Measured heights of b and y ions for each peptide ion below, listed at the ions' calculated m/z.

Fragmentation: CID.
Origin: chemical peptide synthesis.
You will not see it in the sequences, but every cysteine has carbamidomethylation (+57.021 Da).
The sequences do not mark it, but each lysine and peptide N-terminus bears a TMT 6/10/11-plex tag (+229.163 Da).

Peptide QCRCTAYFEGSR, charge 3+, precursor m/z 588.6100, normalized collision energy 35
175.119 5 y1
262.151 1 y2
319.172 30 y3
337.684 11 b3++
358.229 9 b1
379.677 1 y6++
417.699 6 b4++
448.215 11 y4
468.223 7 b5++
503.742 25 b6++
518.259 7 b2
545.735 3 y9++
595.283 14 y5
623.785 3 y10++
658.807 25 b8++
674.361 1 b3
703.801 9 y11++
723.329 100 b9++
751.840 34 b10++
758.347 33 y6
795.356 29 b11++
829.384 16 y7
930.432 8 y8
1006.476 2 b6
1090.462 6 y9
1169.539 2 b7

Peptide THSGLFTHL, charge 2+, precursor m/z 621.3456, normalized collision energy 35
269.161 26 y2
306.669 1 b4++
331.218 6 b1
363.211 6 b5++
370.208 13 y3
436.745 9 b6++
456.240 5 y8++
468.277 7 b2
487.269 13 b7++
517.277 12 y4
555.309 100 b3
612.330 89 b4
630.361 2 y5
687.382 2 y6
725.414 22 b5
774.414 6 y7
872.483 41 b6
911.473 8 y8
973.530 41 b7

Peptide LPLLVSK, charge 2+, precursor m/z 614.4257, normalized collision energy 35
343.254 45 b1
376.276 4 y1
440.307 1 b2
443.302 3 y6++
463.308 15 y2
553.391 4 b3
562.376 13 y3
666.475 8 b4
675.460 7 y4
765.544 7 b5
788.544 2 y5
852.576 2 b6
885.597 100 y6